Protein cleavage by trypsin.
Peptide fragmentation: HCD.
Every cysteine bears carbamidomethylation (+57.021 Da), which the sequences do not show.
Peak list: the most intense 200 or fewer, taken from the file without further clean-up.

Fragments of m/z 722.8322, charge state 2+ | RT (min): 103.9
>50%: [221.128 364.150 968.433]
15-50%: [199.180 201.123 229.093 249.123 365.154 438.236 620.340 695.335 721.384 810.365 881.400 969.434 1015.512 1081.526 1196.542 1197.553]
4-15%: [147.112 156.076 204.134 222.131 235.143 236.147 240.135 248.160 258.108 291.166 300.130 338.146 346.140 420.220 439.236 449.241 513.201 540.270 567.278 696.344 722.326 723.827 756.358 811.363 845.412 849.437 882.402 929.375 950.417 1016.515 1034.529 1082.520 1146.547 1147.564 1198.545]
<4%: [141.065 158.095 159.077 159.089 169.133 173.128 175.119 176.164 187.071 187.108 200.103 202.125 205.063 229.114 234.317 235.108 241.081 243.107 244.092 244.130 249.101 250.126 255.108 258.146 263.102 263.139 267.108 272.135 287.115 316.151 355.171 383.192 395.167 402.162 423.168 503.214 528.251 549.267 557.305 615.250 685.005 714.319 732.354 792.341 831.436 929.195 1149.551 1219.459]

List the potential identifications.
TFDISADGAEFSGK
Match confidence: 99%
Runners-up: n/a

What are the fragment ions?
ion	m/z
internal SA-H2O	141.07
y1	147.11
internal SA	159.08
internal IS-CO	173.13
internal AD	187.07
y2-NH3	187.11
internal IS	201.12
internal IS isotope	202.13
y2	204.13
a2	221.13
a2 isotope	222.13
internal FS	235.11
internal ADG	244.09
b2	249.12
b2 isotope	250.13
internal GAE	258.11
internal FD	263.10
y3	291.17
internal DIS	316.15
b3-H2O	346.14
b3	364.15
b3 isotope	365.15
y4-H2O	420.22
y4	438.24
y4 isotope	439.24
y5-H2O	549.27
y5	567.28
y7	695.34
y7 isotope	696.34
parent-NH3^2	714.32
y8	810.37
y8 isotope	811.36
y9	881.40
y9 isotope	882.40
y10-H2O	950.42
y10	968.43
y10 isotope	969.43
y11	1081.53
y12	1196.54
y12 isotope	1197.55

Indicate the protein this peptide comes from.
LPS export ABC transporter periplasmic protein LptC (B9G79_14310, A0A1Z3NB48, Bdellovibrio bacteriovorus), residues 215 to 228.

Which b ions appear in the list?
b2 and b3.

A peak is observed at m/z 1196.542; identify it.
Peak m/z 1196.542 -> y12: the last 12 residues (DISADGAEFSGK), charge 1+.